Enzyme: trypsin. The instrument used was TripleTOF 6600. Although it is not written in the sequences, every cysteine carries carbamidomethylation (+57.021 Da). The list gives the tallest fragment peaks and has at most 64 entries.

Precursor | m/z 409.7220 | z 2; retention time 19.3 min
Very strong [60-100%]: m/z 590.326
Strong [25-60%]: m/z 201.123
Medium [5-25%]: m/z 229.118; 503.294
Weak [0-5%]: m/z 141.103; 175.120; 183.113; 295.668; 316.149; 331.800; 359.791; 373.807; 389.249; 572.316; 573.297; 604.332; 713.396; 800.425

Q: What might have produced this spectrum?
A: DISNTIR (95%)

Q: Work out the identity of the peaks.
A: 175.120 = y1, 201.123 = a2, 229.118 = b2, 295.668 = y5(2+), 316.149 = b3, 389.249 = y3, 503.294 = y4, 572.316 = y5-H2O, 573.297 = y5-NH3, 590.326 = y5

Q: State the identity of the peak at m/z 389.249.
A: The signal at m/z 389.249 is annotated y3: the last 3 residues (TIR), charge 1+.